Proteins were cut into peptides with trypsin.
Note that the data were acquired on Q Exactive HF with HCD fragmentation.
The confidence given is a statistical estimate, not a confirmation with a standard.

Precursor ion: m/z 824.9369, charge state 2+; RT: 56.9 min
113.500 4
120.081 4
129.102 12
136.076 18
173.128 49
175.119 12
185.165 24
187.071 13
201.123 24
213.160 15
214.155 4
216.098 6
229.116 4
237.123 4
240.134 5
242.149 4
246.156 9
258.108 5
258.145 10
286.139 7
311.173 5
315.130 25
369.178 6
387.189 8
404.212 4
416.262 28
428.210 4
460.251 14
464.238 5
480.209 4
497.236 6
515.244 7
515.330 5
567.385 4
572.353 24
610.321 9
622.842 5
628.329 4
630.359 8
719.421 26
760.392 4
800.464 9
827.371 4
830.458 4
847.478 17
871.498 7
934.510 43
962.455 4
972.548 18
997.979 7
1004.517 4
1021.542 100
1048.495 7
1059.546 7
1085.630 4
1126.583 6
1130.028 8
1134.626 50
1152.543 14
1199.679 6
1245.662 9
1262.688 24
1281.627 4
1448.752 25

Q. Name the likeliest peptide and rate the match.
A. TVGEQLSSQFGVGLAR - 99%

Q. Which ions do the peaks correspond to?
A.
120.081 → F immonium
173.128 → a2
175.119 → y1
187.071 → internal-GE
201.123 → b2
214.155 → internal-QL-CO
216.098 → internal-SQ
240.134 → b3-H2O
242.149 → internal-QL
246.156 → y2
258.108 → internal-EQ
258.145 → b3
286.139 → internal-VGE
315.130 → internal-GEQ
369.178 → b4-H2O
387.189 → b4
416.262 → y4
497.236 → b5-H2O
515.244 → b5
515.330 → y5
572.353 → y6
610.321 → b6-H2O
622.842 → y12-H2O++
628.329 → b6
719.421 → y7
830.458 → y8-NH3
847.478 → y8
934.510 → y9
1004.517 → y10-NH3
1021.542 → y10
1134.626 → y11
1245.662 → y12-NH3
1262.688 → y12
1448.752 → y14